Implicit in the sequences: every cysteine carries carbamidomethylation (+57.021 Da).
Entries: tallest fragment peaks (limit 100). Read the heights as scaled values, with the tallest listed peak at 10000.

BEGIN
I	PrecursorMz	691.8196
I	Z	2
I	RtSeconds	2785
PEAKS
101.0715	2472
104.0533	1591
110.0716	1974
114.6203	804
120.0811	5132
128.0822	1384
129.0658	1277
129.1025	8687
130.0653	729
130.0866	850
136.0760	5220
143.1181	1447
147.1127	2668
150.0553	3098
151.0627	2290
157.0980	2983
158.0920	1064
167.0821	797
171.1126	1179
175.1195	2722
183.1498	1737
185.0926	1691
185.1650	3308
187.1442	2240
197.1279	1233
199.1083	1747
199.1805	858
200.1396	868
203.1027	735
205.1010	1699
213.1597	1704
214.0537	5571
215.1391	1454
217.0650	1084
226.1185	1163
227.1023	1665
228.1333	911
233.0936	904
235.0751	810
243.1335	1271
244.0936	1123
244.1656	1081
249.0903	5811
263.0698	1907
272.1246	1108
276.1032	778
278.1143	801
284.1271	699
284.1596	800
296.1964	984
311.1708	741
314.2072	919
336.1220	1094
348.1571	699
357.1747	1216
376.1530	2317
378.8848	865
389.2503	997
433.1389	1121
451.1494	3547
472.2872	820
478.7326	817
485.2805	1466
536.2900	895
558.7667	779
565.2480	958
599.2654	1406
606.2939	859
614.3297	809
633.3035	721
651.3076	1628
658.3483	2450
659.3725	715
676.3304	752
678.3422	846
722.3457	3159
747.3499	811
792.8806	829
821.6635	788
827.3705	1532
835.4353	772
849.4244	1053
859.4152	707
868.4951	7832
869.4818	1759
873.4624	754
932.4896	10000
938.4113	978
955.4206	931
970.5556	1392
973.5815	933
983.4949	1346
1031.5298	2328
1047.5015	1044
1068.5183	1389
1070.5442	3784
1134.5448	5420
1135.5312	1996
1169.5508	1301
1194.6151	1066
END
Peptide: TM[+15.9949]SDPIADM[+15.9949]LTR
Confidence in the match: 99%
Monoisotopic mass: 1381.6218 Da
Protein match: Small ribosomal subunit protein uS8 (rpsH, B0MGV1)
Annotated peaks: 104.0533 = Imm-M | 158.0920 = y1-17 | 175.1195 = y1 | 185.0926 = b2-64 | 249.0903 = b2 | 272.1246 = b3-64 | 336.1220 = b3 | 376.1530 = internal-DM[+15.9949]L | 389.2503 = y3 | 433.1389 = b4-18 | 451.1494 = b4 | 472.2872 = y4-64 | 536.2900 = y4 | 558.7667 = y10-18^2 | 633.3035 = y5-18 | 651.3076 = y5 | 658.3483 = y6-64 | 722.3457 = y6 | 835.4353 = y7 | 932.4896 = y8 | 1047.5015 = y9 | 1070.5442 = y10-64 | 1134.5448 = y10

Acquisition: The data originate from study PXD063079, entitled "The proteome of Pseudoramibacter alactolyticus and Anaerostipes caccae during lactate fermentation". Species in the dataset: Anaerostipes caccae and Pseudoramibacter alactolyticus. The sample: material: cells; time: mid-exponential phase. Digestion of the proteins employed trypsin. For these measurements the instrument was Q Exactive and fragmentation was done by HCD.